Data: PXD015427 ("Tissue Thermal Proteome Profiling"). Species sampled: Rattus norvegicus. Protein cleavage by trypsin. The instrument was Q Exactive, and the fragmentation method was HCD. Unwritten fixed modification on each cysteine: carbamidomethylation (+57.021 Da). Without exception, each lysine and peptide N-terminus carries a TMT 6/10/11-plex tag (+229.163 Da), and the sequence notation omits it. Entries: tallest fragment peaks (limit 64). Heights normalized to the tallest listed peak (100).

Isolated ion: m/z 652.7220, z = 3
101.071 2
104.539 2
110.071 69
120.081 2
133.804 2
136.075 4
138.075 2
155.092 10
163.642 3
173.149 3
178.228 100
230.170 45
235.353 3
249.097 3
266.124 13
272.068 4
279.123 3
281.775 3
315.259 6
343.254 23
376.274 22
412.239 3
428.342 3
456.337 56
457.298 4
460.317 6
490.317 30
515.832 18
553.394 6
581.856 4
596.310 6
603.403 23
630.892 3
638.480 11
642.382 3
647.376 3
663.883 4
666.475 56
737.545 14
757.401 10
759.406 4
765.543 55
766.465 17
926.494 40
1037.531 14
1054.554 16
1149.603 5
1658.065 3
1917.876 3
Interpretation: LLPLVHQCYLNK, 99%
PTMs: only the fixed ones
Theoretical neutral mass: 1955.1432 Da
Cleavages seen: 11 of 11
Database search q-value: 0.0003
Source protein: Glutaredoxin-2, mitochondrial (Glrx2, Q6AXW1)
Position in protein: 139-150
Neutral mass: 1955.144 Da
Order not shown by the fragments: none
Annotation: imm. Q 101.07, imm. H 110.07, imm. Y 136.08, whole tag 230.17, internal HQ 266.12, a1 315.26, b1 343.25, y1 376.27, a2 428.34, b2 456.34, y2 490.32, b7^2 515.83, b3 553.39, y7^2 596.31, y3 603.40, a4 638.48, b4 666.48, a5 737.55, b5 765.54, y4 766.47, y5 926.49, y6-17 1037.53, y6 1054.55